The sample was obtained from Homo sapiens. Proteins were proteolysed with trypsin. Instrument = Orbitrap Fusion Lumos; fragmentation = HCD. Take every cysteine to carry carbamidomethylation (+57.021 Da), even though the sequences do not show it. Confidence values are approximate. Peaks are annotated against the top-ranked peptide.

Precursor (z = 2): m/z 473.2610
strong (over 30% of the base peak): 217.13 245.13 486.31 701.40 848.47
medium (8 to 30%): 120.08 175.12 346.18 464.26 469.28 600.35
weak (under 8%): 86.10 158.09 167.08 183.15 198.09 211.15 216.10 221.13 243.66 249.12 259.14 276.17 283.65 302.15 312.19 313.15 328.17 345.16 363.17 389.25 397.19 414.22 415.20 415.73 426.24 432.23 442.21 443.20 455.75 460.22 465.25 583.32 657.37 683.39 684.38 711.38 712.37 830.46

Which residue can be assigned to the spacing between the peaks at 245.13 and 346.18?
gap=101.05; residue=threonine (T); residue mass=101.05

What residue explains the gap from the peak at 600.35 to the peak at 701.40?
The distance between the peaks is 101.05, which fits the residue mass of threonine (T), 101.05.

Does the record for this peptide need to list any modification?
No modifications to list.

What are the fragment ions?
y1 +R 175.12, y2 +T 276.17, y3 +L 389.25, y4 +P 486.31, y4 2+ 243.66, y5 +N 600.35, y6 +T 701.40, y7 +F 848.47, b2 +PF 245.13, b3 +T 346.18, b4 +N 460.22, y1-NH3 158.09, y2-NH3 259.14, y4-NH3 469.28, y5-NH3 583.32, y6-H2O 683.39, y6-NH3 684.38, y7-H2O 830.46, y7-H2O 2+ 415.73, b3-H2O 328.17, b4-H2O 442.21, b4-NH3 443.20, a2 217.13, a4 432.23, parent-H2O 2+ 464.26, int PL-CO 183.15, int TN-H2O 198.09, int PL 211.15, int TN 216.10, int FT-CO 221.13, int FT 249.12, int PLT 312.19, int TNP 313.15, int FTN-H2O 345.16, int FTN 363.17, int TNPL 426.24, imm. L/I 86.10, imm. F 120.08

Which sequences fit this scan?
PFTNPLTR [99%]

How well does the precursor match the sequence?
A theoretical m/z of 473.2613 puts the error at -0.5 ppm.